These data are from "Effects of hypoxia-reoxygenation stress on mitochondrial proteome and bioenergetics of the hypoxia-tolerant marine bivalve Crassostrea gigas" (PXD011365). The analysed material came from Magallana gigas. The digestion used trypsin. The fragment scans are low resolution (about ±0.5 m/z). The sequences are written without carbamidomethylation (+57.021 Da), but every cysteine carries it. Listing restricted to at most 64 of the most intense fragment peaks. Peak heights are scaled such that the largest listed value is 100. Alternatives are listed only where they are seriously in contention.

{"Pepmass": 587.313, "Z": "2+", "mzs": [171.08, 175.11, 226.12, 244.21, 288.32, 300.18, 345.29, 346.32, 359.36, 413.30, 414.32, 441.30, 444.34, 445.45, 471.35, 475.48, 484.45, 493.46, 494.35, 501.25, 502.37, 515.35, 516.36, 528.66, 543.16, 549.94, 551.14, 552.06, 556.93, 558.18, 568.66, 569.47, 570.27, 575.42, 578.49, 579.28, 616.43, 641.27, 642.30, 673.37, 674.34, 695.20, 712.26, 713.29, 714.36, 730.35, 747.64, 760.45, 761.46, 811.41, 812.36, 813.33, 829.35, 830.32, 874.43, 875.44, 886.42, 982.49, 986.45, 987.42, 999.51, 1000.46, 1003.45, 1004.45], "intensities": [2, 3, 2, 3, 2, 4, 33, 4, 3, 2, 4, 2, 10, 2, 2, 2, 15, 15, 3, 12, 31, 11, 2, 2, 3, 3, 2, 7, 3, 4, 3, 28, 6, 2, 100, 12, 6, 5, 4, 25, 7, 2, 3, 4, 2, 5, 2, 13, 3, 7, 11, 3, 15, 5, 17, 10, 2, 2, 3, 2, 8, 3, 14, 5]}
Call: AVENSGTAVGIR
Estimated probability: 99%
Modified residues: none | Calculated monoisotopic mass: 1172.6149 Da | Cleavages seen: 10 of 11 | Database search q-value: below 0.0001 | Order taken from the database: A1-V2
Identified fragments: 175.11 y1, 288.32 y2, 345.29 y3, 444.34 y4, 515.35 y5, 616.43 y6, 673.37 y7, 760.45 y8, 874.43 y9, 1003.45 y10, 502.37 y10 2+, 171.08 b2, 300.18 b3, 414.32 b4, 501.25 b5, 558.18 b6, 730.35 b8, 829.35 b9, 886.42 b10, 999.51 b11, 493.46 y10-H2O 2+, 641.27 b7-H2O, 712.26 b8-H2O, 713.29 b8-NH3, 811.41 b9-H2O, 812.36 b9-NH3, 982.49 b11-NH3, 578.49 parent-H2O 2+, 445.45 y4 isotope, 516.36 y5 isotope, 674.34 y7 isotope, 714.36 b8-NH3 isotope, 761.46 y8 isotope, 813.33 b9-NH3 isotope, 830.32 b9 isotope, 875.44 y9 isotope, 1000.46 b11 isotope, 1004.45 y10 isotope